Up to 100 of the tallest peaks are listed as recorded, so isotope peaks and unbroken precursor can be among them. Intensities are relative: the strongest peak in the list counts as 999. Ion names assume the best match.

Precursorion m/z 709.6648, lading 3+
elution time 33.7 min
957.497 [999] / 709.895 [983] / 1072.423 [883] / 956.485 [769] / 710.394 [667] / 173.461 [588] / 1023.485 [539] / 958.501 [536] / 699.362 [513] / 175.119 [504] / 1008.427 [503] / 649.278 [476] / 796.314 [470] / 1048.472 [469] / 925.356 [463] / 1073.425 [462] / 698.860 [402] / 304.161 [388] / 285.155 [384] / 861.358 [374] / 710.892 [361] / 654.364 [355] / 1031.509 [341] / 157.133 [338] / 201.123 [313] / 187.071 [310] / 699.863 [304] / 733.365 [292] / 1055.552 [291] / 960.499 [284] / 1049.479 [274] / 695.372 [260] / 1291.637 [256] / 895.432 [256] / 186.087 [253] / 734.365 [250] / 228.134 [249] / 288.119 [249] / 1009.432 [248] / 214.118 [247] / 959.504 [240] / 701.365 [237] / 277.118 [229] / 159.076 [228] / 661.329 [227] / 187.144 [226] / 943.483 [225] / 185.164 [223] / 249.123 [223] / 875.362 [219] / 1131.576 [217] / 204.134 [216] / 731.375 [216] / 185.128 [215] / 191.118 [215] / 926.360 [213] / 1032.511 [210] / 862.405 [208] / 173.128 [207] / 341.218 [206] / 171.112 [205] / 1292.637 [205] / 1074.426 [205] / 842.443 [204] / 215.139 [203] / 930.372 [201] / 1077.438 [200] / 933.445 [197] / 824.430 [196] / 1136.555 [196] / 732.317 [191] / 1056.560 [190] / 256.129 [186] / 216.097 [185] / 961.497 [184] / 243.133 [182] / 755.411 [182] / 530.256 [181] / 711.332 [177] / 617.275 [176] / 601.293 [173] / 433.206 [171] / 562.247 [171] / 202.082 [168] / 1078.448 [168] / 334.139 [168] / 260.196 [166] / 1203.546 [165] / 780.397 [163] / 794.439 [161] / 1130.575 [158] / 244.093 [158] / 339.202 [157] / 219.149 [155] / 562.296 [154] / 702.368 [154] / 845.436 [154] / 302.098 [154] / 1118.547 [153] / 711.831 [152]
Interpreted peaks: y1 +R = 175.119; y2 +E = 304.161; y3 +E = 433.206; y4 +E = 562.247; y5 +S = 649.278; y6 +M(+15.99) = 796.314; y7 +E = 925.356; y8 +F = 1072.423; b6 = 654.364; b7 +T = 755.411; b8 +S = 842.443; b9 +N = 956.485; b10 +V = 1055.552; y6-CH4SO = 732.317; y7-CH4SO = 861.358; y8-CH4SO = 1008.427; b8-H2O = 824.430; y7+i = 926.360; y8-CH4SO+i = 1009.432; b10+i = 1056.560; y8+i = 1073.425; y8+2i = 1074.426
First choice: KPM(+15.99)APITSNVFEM(+15.99)SEEER
Match probability: 99%
Could also be: none
PTMs: oxidation on M3 and oxidation on M13 | Molecular formula: C89H143N23O33S2 | Calculated mass: 2125.9660 Da | Precursor error: +3.1 ppm | Intensity explained: 28% | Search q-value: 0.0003

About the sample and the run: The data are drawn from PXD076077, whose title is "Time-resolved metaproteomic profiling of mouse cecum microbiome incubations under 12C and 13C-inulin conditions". The protein sample was treated with trypsin for digestion. Note that the data were acquired on Orbitrap Fusion with HCD fragmentation.